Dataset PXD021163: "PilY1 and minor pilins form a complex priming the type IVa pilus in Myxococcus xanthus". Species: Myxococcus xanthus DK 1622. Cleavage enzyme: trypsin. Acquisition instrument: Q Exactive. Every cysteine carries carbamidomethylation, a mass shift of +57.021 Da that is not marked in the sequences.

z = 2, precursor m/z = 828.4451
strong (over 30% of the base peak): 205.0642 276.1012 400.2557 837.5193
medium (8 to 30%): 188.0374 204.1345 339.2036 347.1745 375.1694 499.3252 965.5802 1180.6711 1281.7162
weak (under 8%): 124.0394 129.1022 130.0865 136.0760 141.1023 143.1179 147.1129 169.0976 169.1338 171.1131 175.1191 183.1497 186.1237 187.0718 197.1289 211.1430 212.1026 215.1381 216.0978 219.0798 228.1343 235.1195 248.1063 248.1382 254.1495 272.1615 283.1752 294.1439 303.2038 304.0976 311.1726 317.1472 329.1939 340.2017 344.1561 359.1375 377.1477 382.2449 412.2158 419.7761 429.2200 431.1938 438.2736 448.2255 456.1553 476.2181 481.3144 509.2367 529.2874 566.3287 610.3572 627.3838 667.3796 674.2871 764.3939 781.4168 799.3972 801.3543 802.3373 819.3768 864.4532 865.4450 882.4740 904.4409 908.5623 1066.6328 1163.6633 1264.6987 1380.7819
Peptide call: GM[Oxidation]AVTNTGAPIQVPVGK - 99%
Calculated monoisotopic mass: 1654.8712 Da
Precursor error: +2.7 ppm
Explained intensity: 85%
Organism: Myxococcus xanthus
Ions assigned: y1-18 (129.1022) | y1-17 (130.0865) | internal AP-28 (141.1023) | internal AV-28 (143.1179) | y1 (147.1129) | internal AP (169.0976) | internal VP-28 (169.1338) | internal AV (171.1131) | internal PI-28 (183.1497) | y2-18 (186.1237) | internal VP (197.1289) | y2 (204.1345) | b2 (205.0642) | internal PI (211.1430) | b3-64 (212.1026) | internal TN (216.0978) | internal M[Oxidation]A (219.0798) | internal QV (228.1343) | a3 (248.1063) | internal PVG (254.1495) | internal AVT (272.1615) | b3 (276.1012) | y3 (303.2038) | b4-64 (311.1726) | internal TNT (317.1472) | internal PIQ (339.2036) | internal NTGA (344.1561) | a4 (347.1745) | b4 (375.1694) | y4-18 (382.2449) | y4 (400.2557) | internal PIQV (438.2736) | a5 (448.2255) | b5 (476.2181) | y5 (499.3252) | y6-17 (610.3572) | y6 (627.3838) | b7-17 (674.2871) | b9-18 (801.3543) | b9-17 (802.3373) | y8 (837.5193) | y9 (908.5623) | y10 (965.5802) | y11 (1066.6328) | y12 (1180.6711) | y13-17 (1264.6987) | y13 (1281.7162) | y14 (1380.7819)